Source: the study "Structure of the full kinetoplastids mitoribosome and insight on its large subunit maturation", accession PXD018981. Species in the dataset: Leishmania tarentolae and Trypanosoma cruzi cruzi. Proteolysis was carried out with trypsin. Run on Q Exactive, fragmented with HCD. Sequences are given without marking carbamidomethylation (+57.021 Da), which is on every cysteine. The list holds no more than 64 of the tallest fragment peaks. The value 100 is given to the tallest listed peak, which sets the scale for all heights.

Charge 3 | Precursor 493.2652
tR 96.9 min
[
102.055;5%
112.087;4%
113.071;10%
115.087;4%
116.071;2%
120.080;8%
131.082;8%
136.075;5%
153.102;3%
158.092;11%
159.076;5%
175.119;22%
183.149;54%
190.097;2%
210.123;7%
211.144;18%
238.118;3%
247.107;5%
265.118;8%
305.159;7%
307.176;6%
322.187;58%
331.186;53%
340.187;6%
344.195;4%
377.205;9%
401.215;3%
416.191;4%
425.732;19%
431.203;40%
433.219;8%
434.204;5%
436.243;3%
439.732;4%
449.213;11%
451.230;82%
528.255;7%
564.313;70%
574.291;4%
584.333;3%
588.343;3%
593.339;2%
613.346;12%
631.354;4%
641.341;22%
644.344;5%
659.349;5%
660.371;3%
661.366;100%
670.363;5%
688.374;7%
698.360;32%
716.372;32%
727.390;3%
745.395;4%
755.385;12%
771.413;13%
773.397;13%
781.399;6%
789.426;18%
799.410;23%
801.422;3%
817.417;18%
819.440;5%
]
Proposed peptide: EYRPLGTPIEFR
Chance of being right: 99%
Modified residues: none
Chemical formula: C68H104N18O19
Theoretical neutral mass: 1476.7725 Da
Mass error: +0.8 ppm
Share of listed intensity explained: 83%
From protein: Enoyl-CoA hydratase/isomerase domain-containing protein (LtaPh_3633800, A0A640KUU3)
Organism: Leishmania tarentolae
Residues whose order the peaks leave open: E1-Y2, P4-L5
Fragment ions:
a1	102.055
imm R-NH3	112.087
imm F	120.080
internal GT-CO	131.082
imm Y	136.075
y1-NH3	158.092
internal GT	159.076
y1	175.119
internal PL-CO	183.149
internal PL	211.144
a2	265.118
y2-NH3	305.159
y2	322.187
y5^2+	331.186
internal PIE	340.187
y7-H2O^2+	401.215
b3-H2O	431.203
y3-H2O	433.219
y3-NH3	434.204
b3	449.213
y3	451.230
b4-H2O	528.255
y4	564.313
y10-H2O^2+	584.333
y10^2+	593.339
a5	631.354
b5-H2O	641.341
y5-NH3	644.344
b5	659.349
y5	661.366
a6	688.374
b6-H2O	698.360
b6	716.372
a7	789.426
b7-H2O	799.410
y7-H2O	801.422
b7	817.417
y7	819.440